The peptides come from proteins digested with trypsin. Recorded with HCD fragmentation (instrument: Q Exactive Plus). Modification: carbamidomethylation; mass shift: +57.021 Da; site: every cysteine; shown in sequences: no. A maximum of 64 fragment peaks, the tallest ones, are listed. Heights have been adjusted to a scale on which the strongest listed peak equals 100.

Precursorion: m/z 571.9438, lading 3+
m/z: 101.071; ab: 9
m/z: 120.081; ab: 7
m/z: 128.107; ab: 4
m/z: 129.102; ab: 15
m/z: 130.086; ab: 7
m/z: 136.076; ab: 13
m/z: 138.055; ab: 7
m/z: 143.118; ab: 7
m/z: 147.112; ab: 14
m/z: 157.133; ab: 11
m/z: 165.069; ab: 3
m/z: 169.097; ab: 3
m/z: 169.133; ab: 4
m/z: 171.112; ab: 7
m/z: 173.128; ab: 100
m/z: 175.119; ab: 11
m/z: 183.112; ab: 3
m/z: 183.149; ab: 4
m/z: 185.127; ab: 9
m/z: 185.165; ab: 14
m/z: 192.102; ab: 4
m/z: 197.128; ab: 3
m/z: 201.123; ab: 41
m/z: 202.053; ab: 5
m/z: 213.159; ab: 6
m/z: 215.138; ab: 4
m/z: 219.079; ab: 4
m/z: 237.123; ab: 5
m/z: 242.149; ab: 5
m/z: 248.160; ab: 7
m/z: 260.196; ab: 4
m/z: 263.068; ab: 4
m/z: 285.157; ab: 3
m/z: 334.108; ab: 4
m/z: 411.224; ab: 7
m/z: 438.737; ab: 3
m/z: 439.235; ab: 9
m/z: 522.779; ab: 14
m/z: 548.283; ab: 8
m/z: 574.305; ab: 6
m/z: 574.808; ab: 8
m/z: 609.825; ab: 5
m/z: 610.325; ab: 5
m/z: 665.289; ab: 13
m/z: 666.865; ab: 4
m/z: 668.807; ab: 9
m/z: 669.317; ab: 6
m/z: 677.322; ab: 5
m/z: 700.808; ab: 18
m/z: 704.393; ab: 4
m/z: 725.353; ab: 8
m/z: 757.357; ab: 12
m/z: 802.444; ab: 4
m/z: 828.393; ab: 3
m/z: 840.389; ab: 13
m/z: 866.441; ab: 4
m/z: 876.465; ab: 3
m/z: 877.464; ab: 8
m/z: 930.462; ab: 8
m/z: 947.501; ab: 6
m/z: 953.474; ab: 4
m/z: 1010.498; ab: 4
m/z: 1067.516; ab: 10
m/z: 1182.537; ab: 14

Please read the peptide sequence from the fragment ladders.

Charge 3+ and m/z 571.9438 put the neutral mass of the precursor at 1712.810 Da.

From the C-terminus, the y series, with water plus one proton (19.018) as its origin:
y1 147.112: +128.094 = K
y2 248.160: +101.048 = T
y3 411.224: +163.064 = Y
y4 548.283: +137.059 = H
y5 677.322: +129.039 = E
y6 840.389: +163.067 = Y
y7 953.474: +113.085 = L/I
y8 1010.498: +57.024 = G
y9 1067.516: +57.018 = G
y10 1182.537: +115.021 = D
From the last y ion to the whole peptide (MH+): 531.28 = a gap (residues unknown)

What the steps support is <531.28>DGGLYEHYTK; they leave the rest open. I and L are not distinguished.

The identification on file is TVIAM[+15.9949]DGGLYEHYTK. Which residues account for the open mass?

TVIAM[+15.9949] weighs 531.273, for the gap of 531.28.
Total: 1712.808 Da calculated, 1712.810 Da from the precursor.

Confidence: 0.99
Ions assigned: 129.102 is y1-H2O+; 130.086 is y1-NH3+; 136.076 is immonium Y; 143.118 is GL-CO internal; 147.112 is y1+; 157.133 is IA-CO internal; 171.112 is GL internal; 173.128 is a2+; 183.112 is b2-H2O+; 185.127 is IA internal; 185.165 is VI-CO internal; 201.123 is b2+; 213.159 is VI internal; 219.079 is AM[+15.9949] internal; 248.160 is y2+; 263.068 is M[+15.9949]D internal; 334.108 is AM[+15.9949]D internal; 411.224 is y3+; 548.283 is y4+; 665.289 is y11++; 668.807 is y12-CH4SO++; 677.322 is y5+; 700.808 is y12++; 725.353 is y13-CH4SO++; 757.357 is y13++; 840.389 is y6+; 953.474 is y7+; 1010.498 is y8+; 1067.516 is y9+; 1182.537 is y10+